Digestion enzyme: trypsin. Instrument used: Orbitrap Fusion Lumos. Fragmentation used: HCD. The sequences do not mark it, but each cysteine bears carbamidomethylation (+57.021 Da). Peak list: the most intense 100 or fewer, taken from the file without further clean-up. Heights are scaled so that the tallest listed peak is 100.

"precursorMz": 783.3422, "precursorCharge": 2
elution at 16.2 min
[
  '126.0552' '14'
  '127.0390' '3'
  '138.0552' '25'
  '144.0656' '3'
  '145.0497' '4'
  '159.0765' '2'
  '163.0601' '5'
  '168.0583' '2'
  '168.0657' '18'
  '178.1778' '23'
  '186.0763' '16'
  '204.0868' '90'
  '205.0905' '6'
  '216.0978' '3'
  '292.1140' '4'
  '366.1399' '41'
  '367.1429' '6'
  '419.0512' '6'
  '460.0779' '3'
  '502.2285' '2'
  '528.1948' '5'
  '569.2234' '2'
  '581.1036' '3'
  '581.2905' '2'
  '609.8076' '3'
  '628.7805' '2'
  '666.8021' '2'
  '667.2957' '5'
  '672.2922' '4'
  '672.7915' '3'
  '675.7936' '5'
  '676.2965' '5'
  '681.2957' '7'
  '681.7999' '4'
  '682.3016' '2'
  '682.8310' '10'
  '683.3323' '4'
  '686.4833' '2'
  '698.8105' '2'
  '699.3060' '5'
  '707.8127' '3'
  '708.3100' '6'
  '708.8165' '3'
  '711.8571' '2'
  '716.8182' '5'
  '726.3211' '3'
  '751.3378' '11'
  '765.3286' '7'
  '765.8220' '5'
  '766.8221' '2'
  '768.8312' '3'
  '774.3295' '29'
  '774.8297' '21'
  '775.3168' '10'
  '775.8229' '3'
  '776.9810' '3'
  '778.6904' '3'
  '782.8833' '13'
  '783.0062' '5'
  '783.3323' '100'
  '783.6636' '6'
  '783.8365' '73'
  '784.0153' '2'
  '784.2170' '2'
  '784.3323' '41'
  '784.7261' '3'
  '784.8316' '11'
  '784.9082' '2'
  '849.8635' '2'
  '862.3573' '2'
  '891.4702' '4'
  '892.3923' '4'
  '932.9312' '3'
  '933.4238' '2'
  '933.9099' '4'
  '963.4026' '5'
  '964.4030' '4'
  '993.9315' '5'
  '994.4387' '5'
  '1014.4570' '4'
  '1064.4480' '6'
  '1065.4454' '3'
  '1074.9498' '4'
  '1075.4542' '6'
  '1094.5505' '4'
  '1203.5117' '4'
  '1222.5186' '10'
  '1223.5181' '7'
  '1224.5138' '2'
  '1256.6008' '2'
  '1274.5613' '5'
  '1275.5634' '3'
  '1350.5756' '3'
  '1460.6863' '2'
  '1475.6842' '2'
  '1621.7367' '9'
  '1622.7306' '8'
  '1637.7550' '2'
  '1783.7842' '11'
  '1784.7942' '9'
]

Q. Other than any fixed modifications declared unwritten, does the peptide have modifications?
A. No, none to report.

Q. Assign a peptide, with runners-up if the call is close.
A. NTQGTTTSSHTSASAD
Confidence in the match: near certain

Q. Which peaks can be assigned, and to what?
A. 216.0978 -> b2, 292.1140 -> y3, 502.2285 -> b5, 628.7805 -> b13-H2O 2+, 672.2922 -> b14-H2O 2+, 672.7915 -> b14-H2O 2+ isotope, 675.7936 -> y14 2+, 676.2965 -> y14 2+ isotope, 681.2957 -> b14 2+, 681.7999 -> b14 2+ isotope, 682.3016 -> b14 2+ 2nd isotope, 707.8127 -> b15-H2O 2+, 708.3100 -> b15-NH3 2+, 708.8165 -> b15-NH3 2+ isotope, 716.8182 -> b15 2+, 726.3211 -> y15 2+, 774.3295 -> precursor-H2O 2+, 774.8297 -> precursor-H2O 2+ isotope, 775.3168 -> y8, 783.3323 -> precursor 2+, 783.8365 -> precursor 2+ isotope, 784.3323 -> precursor 2+ 2nd isotope, 784.8316 -> precursor 2+ 3rd isotope, 862.3573 -> y9, 963.4026 -> y10, 964.4030 -> y10 isotope, 1064.4480 -> y11, 1065.4454 -> y11 isotope, 1222.5186 -> y13, 1223.5181 -> y13 isotope, 1224.5138 -> y13 2nd isotope, 1274.5613 -> b13, 1275.5634 -> b13 isotope, 1350.5756 -> y14